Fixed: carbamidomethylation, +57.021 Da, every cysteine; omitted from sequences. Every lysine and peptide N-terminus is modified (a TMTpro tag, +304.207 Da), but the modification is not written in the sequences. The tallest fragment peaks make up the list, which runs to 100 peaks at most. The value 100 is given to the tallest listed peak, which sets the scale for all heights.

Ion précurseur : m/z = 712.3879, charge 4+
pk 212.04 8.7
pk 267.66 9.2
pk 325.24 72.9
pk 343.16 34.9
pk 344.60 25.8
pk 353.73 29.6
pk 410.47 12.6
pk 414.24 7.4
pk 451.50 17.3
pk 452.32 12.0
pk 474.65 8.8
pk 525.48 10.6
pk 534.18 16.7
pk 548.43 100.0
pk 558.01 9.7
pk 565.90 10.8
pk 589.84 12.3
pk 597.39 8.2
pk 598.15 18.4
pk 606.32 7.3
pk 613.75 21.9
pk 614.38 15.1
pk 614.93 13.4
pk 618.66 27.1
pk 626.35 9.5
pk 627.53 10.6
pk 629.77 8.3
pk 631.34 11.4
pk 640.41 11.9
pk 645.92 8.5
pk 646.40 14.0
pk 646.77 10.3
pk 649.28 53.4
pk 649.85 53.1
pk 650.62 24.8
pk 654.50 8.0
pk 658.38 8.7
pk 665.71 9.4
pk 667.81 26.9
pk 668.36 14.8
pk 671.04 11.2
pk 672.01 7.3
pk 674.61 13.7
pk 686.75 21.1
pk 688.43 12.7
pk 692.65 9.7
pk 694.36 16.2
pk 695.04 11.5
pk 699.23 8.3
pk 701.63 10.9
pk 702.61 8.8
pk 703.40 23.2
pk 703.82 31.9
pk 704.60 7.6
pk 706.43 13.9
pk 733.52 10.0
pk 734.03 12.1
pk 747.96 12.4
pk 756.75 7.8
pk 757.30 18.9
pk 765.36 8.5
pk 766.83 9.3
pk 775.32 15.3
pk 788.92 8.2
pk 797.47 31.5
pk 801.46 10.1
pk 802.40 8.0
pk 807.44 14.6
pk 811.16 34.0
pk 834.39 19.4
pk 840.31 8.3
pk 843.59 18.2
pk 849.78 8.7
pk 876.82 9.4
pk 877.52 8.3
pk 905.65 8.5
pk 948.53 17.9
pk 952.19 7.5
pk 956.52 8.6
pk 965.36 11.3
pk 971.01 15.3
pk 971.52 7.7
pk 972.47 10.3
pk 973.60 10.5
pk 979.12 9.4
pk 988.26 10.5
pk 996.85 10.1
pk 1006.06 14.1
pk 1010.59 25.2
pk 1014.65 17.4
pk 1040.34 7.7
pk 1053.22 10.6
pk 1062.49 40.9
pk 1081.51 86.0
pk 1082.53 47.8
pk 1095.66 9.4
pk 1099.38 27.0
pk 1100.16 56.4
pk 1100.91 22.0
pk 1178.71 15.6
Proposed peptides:
1) LLDGMNFMAQSVSELSLGPTK: 99%
PTMs: only the fixed ones | Formula: C113[13C]14H210N26[15N]4O38S2 | Error: +0.4 ppm | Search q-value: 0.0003 | Neutral mass: 2845.522 Da
Labelled peaks:
649.28 → y3
325.24 → y3(2+)
706.43 → y4
667.81 → y10(2+)
775.32 → y12(2+)
811.16 → y13(2+)
646.40 → b3
703.40 → b4
834.39 → b5
948.53 → b6
1095.66 → b7
548.43 → b7(2+)
756.75 → b11(2+)
971.01 → b15(2+)
1014.65 → b16(2+)
688.43 → y4-H2O
797.47 → b12-H2O(2+)

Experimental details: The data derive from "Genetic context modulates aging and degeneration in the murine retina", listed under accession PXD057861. In terms of species, the sample is from Mus musculus. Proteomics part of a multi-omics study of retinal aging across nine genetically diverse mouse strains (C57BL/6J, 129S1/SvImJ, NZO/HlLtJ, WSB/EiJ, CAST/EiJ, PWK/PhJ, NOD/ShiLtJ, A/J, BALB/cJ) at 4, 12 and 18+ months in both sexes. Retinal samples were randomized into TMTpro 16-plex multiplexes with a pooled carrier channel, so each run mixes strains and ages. The sample: material: retina; mixed conditions: nine mouse strains at 4, 12 and 18 months, both sexes, plus pooled carrier channel. The protease here was trypsin. Measured on Orbitrap Eclipse (CID). Low-resolution MS/MS; allow 0.5 m/z on fragment masses.